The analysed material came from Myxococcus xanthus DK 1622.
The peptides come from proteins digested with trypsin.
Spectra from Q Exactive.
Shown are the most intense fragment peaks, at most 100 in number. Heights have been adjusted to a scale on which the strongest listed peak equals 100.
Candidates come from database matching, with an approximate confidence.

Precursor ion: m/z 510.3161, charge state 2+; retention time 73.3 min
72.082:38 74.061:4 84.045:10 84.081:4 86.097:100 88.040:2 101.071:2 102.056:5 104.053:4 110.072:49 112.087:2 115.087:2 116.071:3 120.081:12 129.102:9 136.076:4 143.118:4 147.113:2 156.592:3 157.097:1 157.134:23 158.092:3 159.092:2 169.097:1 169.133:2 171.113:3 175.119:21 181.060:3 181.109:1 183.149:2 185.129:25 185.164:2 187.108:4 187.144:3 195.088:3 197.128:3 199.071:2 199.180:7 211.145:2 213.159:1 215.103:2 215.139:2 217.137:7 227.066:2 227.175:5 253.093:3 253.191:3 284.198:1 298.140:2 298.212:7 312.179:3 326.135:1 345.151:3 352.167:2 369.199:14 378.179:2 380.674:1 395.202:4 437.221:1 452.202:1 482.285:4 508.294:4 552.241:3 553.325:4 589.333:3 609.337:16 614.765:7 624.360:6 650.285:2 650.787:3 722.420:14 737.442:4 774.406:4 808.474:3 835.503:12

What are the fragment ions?
* 175.119 = y1 +R
* 395.202 = y3 +GY
* 609.337 = y5 +TL
* 722.420 = y6 +L
* 835.503 = y7 +L
* 185.129 = b2 +AL
* 298.212 = b3 +L
* 158.092 = y1-NH3
* 378.179 = y3-NH3
* 157.134 = a2
* 143.118 = int. LG-CO
* 171.113 = int. LG
* 187.144 = int. LT-CO
* 197.128 = int. LT-H2O
* 199.180 = int. LL-CO
* 215.139 = int. LT
* 227.175 = int. LL
* 74.061 = immonium T
* 86.097 = immonium L/I
* 112.087 = immonium R-NH3
* 136.076 = immonium Y

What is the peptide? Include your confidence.
ALLLTLGYR (99%)

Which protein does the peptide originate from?
DUF4230 domain-containing protein (MXAN_6327, Q1CYS1), residues 197 to 205.

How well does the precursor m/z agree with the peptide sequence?
With a calculated m/z of 510.3160, the error comes to +0.1 ppm.